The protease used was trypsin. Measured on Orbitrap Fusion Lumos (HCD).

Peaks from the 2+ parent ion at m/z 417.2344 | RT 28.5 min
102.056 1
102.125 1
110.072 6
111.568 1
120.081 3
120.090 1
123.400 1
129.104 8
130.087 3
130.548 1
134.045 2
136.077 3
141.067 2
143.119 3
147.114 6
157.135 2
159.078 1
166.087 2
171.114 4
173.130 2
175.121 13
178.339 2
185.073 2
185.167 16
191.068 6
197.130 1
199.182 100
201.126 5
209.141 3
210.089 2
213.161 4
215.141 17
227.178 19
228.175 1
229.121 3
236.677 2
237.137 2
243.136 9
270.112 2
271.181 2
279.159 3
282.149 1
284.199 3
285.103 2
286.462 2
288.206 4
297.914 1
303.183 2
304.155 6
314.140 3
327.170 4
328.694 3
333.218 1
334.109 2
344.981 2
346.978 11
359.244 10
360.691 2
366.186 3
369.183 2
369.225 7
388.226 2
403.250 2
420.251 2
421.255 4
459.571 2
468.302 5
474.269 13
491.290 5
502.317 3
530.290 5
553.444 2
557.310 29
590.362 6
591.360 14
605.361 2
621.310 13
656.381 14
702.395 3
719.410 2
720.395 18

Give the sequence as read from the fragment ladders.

For the precursor at m/z 417.2344 in charge state 2+, the neutral mass is 832.454 Da.

y-ion ladder, read starting at the C-terminus, from H2O plus a proton (19.018):
y1 175.121: +156.103 = R
y2 288.206: +113.085 = L/I
y3 359.244: +71.038 = A
y4 474.269: +115.025 = D
y5 621.310: +147.041 = M(+15.99)
The whole peptide (MH+) lies 212.15 above the last y ion, matching maybe L/I + V; order not shown

Putting the steps together: (212.15 Da)M(ox)DALR. This is not a full sequence. Any L could be I.

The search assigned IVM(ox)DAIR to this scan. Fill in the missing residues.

Gap 212.15 -> IV (212.152)
Total: 832.448 Da calculated, 832.454 Da from the precursor.

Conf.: 0.99
Ion assignments: [(175.121, "y1"), (185.167, "a2"), (213.161, "b2"), (271.181, "y2-NH3"), (288.206, "y2"), (328.694, "y6-CH4SO²⁺"), (359.244, "y3"), (360.691, "y6²⁺"), (474.269, "y4"), (557.310, "y5-CH4SO"), (621.310, "y5"), (656.381, "y6-CH4SO")]